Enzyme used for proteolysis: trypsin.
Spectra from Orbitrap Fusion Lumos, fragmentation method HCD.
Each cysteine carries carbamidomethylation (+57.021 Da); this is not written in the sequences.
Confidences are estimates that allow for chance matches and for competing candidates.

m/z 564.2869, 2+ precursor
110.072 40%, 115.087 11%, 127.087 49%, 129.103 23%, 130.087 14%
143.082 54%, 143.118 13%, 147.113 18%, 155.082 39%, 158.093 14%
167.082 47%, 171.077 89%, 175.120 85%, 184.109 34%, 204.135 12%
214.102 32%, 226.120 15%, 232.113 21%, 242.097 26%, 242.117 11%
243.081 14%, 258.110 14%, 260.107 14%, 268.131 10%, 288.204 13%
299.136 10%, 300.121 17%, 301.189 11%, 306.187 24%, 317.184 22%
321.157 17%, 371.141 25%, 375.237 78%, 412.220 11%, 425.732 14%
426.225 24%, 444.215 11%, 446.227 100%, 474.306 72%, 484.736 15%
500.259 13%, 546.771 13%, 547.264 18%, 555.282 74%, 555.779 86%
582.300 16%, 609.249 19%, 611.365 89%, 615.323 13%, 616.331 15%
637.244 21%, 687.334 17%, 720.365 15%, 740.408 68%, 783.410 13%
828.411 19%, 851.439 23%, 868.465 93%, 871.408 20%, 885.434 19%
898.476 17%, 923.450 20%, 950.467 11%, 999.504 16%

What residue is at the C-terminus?
That is arginine (R).

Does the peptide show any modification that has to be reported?
No, none to report.

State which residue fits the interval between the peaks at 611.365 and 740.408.
The difference is 129.043, which corresponds to glutamate (E), residue mass 129.043.

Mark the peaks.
{"175.120": "y(1)", "288.204": "y(2)", "375.237": "y(3)", "474.306": "y(4)", "611.365": "y(5)", "306.187": "y(5)++", "740.408": "y(6)", "868.465": "y(7)", "999.504": "y(8)", "500.259": "y(8)++", "260.107": "b(2)", "158.093": "y(1)-NH3", "851.439": "y(7)-NH3", "425.732": "y(7)-H2O++", "426.225": "y(7)-NH3++", "242.097": "b(2)-H2O", "243.081": "b(2)-NH3", "371.141": "b(3)-NH3", "637.244": "b(5)-NH3", "232.113": "a(2)", "555.282": "precursor-H2O++", "555.779": "precursor-NH3++", "258.110": "internal QE", "110.072": "Imm-H"}

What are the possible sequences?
{"QMQEHVSLR": 0.99}

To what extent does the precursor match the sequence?
Calculated m/z: 564.2849; error: +3.5 ppm.

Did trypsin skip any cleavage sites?
Zero.

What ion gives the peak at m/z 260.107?
m/z 260.107 is due to b(2), that is, the first 2 residues (QM), charge 1+.

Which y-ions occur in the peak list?
y1, y2, y3, y4, y5, y6, y7 and y8.